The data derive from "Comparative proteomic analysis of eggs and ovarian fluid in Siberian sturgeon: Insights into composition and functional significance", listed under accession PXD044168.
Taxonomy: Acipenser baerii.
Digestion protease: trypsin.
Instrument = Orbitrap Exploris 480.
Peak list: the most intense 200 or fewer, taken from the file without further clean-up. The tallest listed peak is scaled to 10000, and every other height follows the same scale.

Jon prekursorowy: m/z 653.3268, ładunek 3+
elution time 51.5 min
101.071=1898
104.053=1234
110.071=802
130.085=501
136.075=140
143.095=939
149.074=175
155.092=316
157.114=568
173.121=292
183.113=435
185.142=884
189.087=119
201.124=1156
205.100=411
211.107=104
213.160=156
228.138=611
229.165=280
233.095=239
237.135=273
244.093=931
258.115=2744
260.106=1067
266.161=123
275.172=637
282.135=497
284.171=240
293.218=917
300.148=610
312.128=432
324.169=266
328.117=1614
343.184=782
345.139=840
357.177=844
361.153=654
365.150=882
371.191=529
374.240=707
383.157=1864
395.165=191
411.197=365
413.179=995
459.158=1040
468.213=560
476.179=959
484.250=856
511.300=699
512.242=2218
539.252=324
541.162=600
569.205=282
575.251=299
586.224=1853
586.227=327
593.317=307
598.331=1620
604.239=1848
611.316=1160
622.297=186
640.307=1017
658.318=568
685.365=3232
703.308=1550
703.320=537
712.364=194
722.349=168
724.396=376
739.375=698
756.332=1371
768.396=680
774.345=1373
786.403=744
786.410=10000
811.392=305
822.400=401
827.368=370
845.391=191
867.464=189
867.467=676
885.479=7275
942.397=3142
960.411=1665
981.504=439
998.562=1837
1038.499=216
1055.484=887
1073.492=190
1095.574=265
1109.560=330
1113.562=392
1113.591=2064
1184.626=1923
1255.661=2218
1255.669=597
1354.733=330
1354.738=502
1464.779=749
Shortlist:
1. QDTMQVAADIVTSSHVQK	99%
Modifications: none
Molecular formula: C81H136N24O30S
Calculated monoisotopic mass: 1956.9575 Da
Intensity explained: 70%
Backbone bonds with an ion: 15 of 17
Neutral mass: 1956.959 Da
Specificity: one end was not made by the enzyme
Matched peaks:
* 786.41 = y7
* 885.48 = y8
* 685.37 = y6
* 942.40 = b9-H2O
* 1255.66 = y12
* 1113.59 = y10
* 1184.63 = y11
* 101.07 = a1
* 604.24 = b5
* 998.56 = y9
* 960.41 = b9
* 598.33 = y5
* 328.12 = b3-NH3
* 703.31 = b6
* 774.35 = b7
* 756.33 = b7-H2O
* 104.05 = M immonium
* 201.12 = internal VT
* 260.11 = internal MQ
* 459.16 = b4-NH3
* 413.18 = internal TSSH
* 476.18 = b4
* 244.09 = b2
* 1055.48 = b10-H2O
* 357.18 = internal VAAD
* 345.14 = b3
* 110.07 = H immonium
* 343.18 = y6^2
* 1464.78 = y14-H2O
* 374.24 = y3
* 511.30 = y4
* 768.40 = y7-H2O
* 867.47 = y8-H2O
* 361.15 = internal TMQ
* 275.17 = y2
* 371.19 = internal AADI
* 130.09 = y1-NH3
* 183.11 = internal VT-H2O
* 312.13 = internal SSH
* 205.10 = internal TM-CO
* 827.37 = b8-H2O
* 411.20 = internal SSHV
* 1354.73 = y13
* 586.23 = b5-H2O
* 237.14 = internal HV
* 324.17 = internal SHV
* 1095.57 = y10-H2O
* 233.10 = internal TM
* 1073.49 = b10
* 213.16 = internal IV
* 189.09 = internal TS